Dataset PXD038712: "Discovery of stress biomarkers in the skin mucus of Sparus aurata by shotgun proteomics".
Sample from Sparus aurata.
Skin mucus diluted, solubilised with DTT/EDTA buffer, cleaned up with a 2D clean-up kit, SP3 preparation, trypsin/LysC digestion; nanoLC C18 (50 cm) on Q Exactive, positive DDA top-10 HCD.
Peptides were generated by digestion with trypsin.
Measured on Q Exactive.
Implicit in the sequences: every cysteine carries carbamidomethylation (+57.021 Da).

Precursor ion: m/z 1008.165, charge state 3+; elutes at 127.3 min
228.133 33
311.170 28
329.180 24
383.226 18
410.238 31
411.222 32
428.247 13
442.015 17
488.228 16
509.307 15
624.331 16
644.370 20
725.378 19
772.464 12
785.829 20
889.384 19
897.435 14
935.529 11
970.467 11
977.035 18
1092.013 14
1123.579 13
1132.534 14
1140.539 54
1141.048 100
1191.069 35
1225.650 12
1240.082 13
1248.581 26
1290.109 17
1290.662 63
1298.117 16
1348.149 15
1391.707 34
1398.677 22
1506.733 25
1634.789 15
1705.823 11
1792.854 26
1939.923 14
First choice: QVTVVDTPGWFSAQDTPEEYKQELVR
Match confidence: 0.99
Could also be: -
Formula: C135H204N34O45
Monoisotopic mass: 3021.4720 Da
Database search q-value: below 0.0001
Protein: GTPase IMAP family member 9-like (gimap4, A0A671VU10)
Position in protein: 81-106
Taxon: Sparus aurata
Measured neutral mass: 3021.473 Da
Assignments: y5 644.37, y6 772.46, y7 935.53, y10 1290.66, y11 1391.71, y12 1506.73, y13 1634.79, y14 1705.82, y15 1792.85, y16 1939.92, y16(2+) 970.47, y18(2+) 1092.01, y19(2+) 1140.54, y20(2+) 1191.07, y21(2+) 1248.58, y22(2+) 1298.12, b2 228.13, b3 329.18, b4 428.25, b3-H2O 311.17, b4-H2O 410.24, b4-NH3 411.22, b5-H2O 509.31, b6-H2O 624.33, b7-H2O 725.38, internal PGWF 488.23, y19(2+) isotope 1141.05